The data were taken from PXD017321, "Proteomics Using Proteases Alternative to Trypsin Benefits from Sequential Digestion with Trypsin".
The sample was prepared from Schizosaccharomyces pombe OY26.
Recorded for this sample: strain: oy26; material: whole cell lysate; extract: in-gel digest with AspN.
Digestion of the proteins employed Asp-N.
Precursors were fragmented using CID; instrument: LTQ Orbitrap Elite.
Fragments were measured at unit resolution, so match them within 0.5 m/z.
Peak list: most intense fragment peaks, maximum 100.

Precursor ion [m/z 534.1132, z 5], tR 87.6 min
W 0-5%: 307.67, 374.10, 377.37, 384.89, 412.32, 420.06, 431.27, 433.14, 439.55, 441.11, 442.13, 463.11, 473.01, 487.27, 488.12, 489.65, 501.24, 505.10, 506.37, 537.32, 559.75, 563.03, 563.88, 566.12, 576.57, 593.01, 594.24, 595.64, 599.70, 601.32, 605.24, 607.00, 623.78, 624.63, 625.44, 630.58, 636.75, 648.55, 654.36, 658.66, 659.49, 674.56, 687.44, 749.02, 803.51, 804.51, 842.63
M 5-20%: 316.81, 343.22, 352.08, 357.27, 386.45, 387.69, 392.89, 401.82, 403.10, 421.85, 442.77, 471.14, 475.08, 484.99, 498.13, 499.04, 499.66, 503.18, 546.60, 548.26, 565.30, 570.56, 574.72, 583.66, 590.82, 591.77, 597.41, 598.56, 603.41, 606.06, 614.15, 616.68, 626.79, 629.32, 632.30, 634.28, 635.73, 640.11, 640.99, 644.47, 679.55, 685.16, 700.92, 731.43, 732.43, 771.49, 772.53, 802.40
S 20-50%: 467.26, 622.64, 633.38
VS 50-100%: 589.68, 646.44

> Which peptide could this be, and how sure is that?
DMRQTVAVGVIKAVEKVAPGAAKVTK (prob. 0.99)

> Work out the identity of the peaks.
y18^3 = 589.68, y20^3 = 646.44, y19^3 = 622.64, y8^2 = 386.45, b7 = 802.40, y8 = 771.49, b7^2 = 401.82, b5-18 = 614.15, b5 = 632.30, y8 iso1 = 772.53, b3 = 403.10, b7 iso1 = 803.51

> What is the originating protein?
Elongation factor 1-alpha-A (tef101, P0CT53), residues 426 to 451 (other genes whose proteins hold it: 1).

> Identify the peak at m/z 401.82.
Peak at m/z 401.82, assigned b7^2: the first 7 residues (DMRQTVA), charge 2+.